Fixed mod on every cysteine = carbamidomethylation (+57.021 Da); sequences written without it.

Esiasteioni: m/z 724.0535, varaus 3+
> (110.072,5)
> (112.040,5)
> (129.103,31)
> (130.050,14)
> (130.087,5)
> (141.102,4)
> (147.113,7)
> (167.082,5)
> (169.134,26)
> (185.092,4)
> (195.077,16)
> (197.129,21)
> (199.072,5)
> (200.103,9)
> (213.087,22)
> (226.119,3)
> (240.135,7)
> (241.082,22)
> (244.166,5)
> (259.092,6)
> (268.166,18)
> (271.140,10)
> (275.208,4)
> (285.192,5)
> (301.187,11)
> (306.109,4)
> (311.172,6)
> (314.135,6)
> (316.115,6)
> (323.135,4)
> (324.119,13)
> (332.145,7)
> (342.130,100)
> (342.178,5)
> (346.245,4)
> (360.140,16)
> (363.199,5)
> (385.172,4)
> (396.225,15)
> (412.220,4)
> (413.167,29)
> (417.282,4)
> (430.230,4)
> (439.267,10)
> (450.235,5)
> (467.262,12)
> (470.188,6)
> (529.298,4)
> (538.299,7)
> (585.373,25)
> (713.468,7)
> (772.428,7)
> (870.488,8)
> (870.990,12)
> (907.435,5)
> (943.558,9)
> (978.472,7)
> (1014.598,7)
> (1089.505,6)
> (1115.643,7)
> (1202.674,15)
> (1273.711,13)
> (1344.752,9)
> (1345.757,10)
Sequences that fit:
1. (+42.01)-SETAPVAQAASTATEKPAAAKK (confidence 0.99)
Mods: acetylation on the N-terminus | Formula: C92H156N26O34 | Error: +5.0 ppm | Matched intensity: 76% | Bonds covered: 17 of 21 | Source protein: Histone H1.1 (H1-1, P43275) | Neutral mass: 2169.139 Da | Residues whose order the peaks leave open: P5-V6, A7-Q8, T14-E15, P17-A18
Assigned peaks:
129.103: y1-H2O
130.050: b1
130.087: y1-NH3
147.113: y1
169.134: internal PV-CO
197.129: internal PV
200.103: internal AQ
240.135: internal PAA
241.082: b2-H2O
259.092: b2
268.166: internal APV
271.140: internal AQA
275.208: y2
311.172: internal PAAA
332.145: a3
342.130: b3-H2O
342.178: internal AQAA
346.245: y3
360.140: b3
396.225: internal PVAQ
413.167: b4-H2O
417.282: y4
430.230: internal ATEK
439.267: internal PAAAK
467.262: internal PVAQA
538.299: internal PVAQAA
585.373: y6
713.468: y7
772.428: y16²⁺
870.488: y18²⁺
870.990: y18²⁺ M+1
943.558: y9
1014.598: y10
1115.643: y11
1202.674: y12
1273.711: y13
1344.752: y14
1345.757: y14 M+1

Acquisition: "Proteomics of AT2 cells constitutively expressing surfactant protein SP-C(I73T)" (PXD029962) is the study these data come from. The sample was prepared from Mus musculus. Experimental condition: strain: C57BL/6J; material: isolated lung alveolar type 2 cells; genotype: Sftpc I73T knock-in with Emc3 deletion in AT2 cells (I73T/CreERT;Emc3 flox/flox). Proteolysis was carried out with trypsin. MS2 spectra: HCD, acquired on Q Exactive HF.